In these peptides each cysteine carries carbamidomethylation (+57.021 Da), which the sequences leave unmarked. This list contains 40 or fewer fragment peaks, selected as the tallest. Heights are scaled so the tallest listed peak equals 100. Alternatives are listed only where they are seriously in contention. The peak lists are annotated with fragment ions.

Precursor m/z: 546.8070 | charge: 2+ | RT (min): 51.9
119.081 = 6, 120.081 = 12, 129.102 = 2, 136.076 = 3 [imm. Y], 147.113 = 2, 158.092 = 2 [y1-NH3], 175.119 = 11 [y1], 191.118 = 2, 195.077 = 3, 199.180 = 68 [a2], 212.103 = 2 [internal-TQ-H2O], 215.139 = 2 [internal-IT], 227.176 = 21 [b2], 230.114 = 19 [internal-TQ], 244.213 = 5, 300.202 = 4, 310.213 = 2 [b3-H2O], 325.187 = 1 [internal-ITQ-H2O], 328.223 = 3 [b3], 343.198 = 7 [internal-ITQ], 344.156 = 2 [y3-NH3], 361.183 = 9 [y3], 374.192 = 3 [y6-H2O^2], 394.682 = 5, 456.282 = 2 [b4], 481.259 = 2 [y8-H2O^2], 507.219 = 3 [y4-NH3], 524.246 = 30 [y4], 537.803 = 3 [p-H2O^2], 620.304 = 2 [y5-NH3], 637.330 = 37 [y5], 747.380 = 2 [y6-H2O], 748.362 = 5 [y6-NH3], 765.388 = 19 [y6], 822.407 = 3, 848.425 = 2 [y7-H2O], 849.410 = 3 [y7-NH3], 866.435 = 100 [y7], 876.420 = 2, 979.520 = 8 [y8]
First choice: LITQLYGER
Assignment confidence: 99%
PTMs: none; Error: +1.8 ppm; Bonds covered: 7 of 8; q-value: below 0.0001; Source protein: pyruvate dehydrogenase (NADP(+)) (EHI_051060, C4LTX6); Location: 814-822; Species: Entamoeba histolytica

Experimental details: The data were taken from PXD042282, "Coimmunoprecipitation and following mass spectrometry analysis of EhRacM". In terms of species, the sample is from Entamoeba histolytica HM-1:IMSS. Experimental condition: strain: HM-1:IMSS; material: trophozoites; genotype: empty vector (pEhEx-HA mock); treatment: DSP crosslinking; medium: BIS medium; extract: anti-HA co-immunoprecipitation eluate. Digestion of the proteins employed trypsin. Note that the instrument was Orbitrap Fusion Lumos.